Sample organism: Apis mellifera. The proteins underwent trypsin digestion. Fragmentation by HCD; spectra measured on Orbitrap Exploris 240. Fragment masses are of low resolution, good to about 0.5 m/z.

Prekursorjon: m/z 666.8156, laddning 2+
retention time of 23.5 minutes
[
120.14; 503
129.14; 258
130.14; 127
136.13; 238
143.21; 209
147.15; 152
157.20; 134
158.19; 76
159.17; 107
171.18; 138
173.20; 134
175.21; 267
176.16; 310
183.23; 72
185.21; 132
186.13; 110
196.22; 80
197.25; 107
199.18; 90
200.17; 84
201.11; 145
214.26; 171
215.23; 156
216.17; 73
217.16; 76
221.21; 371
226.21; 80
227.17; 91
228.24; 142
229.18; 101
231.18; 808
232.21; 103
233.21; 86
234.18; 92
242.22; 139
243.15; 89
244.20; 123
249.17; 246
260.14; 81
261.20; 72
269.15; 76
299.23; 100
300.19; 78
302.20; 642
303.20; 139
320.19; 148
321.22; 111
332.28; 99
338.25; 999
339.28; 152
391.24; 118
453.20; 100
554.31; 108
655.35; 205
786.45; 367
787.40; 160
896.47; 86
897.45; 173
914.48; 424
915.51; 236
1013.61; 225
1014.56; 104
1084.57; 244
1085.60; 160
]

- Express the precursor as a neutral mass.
  1331.617 Da. Working: subtract the proton mass 1.00728 from the m/z, then multiply by 2.

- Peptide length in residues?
  It contains 11 residues.

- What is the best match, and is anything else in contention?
  FTAVQMTTDYR (99%)

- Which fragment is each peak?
  136.13  imm. Y
157.20  y1-18
175.21  y1
221.21  a2
231.18  b2-18
249.17  b2
302.20  b3-18
320.19  b3
338.25  y2
391.24  a4
453.20  y3
554.31  y4
655.35  y5
786.45  y6
787.40  y6+i
896.47  y7-18
897.45  y7-17
914.48  y7
915.51  y7+i
1013.61  y8
1014.56  y8+i
1084.57  y9
1085.60  y9+i

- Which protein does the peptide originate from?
  Mitochondrial import receptor subunit TOM40 homolog 1 (408284, A0A7M7R299), residues 153 to 163.

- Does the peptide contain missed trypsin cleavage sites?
  Missed cleavages: none.

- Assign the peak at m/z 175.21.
  Peak m/z 175.21 -> y1: the last residue (R), charge 1+.